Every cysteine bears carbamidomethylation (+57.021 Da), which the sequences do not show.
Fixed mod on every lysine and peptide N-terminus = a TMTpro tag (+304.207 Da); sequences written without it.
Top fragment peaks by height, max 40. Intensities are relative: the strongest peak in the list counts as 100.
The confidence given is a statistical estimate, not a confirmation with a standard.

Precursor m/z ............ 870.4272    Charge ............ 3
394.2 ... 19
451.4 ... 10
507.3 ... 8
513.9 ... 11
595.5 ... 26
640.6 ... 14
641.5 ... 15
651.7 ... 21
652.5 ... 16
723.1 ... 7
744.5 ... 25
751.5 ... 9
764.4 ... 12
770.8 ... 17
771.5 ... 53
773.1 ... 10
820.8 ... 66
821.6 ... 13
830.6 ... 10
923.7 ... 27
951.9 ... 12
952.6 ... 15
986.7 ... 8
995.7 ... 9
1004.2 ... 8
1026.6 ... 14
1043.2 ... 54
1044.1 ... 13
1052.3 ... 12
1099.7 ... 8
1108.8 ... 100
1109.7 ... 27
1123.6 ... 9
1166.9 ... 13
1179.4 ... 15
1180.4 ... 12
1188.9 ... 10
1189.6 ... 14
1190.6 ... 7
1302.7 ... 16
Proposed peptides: {"LGFQEFYIQGGDWGSLICTN": "very likely"}
Elemental formula: C113[13C]7H174N26[15N]2O35S; Calculated mass: 2608.2593 Da; Mass error: +0.2 ppm; Cleavages seen: 13 of 19; Source protein: Epoxide hydrolase 1 (EPHX1, P07099); Species: Homo sapiens; Cleavage: one end was not made by the enzyme
Explained peaks:
| m/z | ion |
|---|---|
| 1108.8 | b17++ |
| 1043.2 | b16-H2O++ |
| 923.7 | b13++ |
| 595.5 | b7++ |
| 744.5 | b10++ |
| 394.2 | y3 |
| 1302.7 | b8 |
| 1179.4 | y11 |
| 1189.6 | b7 |
| 1026.6 | b6 |
| 764.4 | y7 |
| 1052.3 | b16++ |
| 1180.4 | y11 isotope |
| 951.9 | b14++ |
| 513.9 | b6++ |
| 830.6 | b12++ |
| 1188.9 | b18++ |
| 773.1 | b11++ |
| 995.7 | b15++ |
| 507.3 | y4 |
| 986.7 | b15-H2O++ |
| 1099.7 | b17-H2O++ |
| 1190.6 | b7 isotope |

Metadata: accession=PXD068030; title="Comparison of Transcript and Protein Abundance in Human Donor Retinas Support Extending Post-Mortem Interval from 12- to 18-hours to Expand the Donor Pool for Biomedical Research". The sample comes from Homo sapiens. The study tested whether extending the post-mortem interval from 12 to 18 hours changes transcript and protein abundance in human donor retinas. Paired eyes from 7 donors were used: the right eye retina was preserved at 12 hours and the left eye at 18 hours. Proteins were measured by TMTpro 16-plex quantitative proteomics, with all samples in one multiplex split into high-pH fractions. Conditions of this sample: material: retina (macular punch inferior to fovea); mixed in multiplex: post-mortem interval 12 h and 18 h, 7 donors; fraction: high pH fraction 31% acetonitrile. Proteins were subjected to digestion with trypsin. Spectra were recorded on Orbitrap Eclipse using CID fragmentation. Low-resolution MS/MS; allow 0.5 m/z on fragment masses.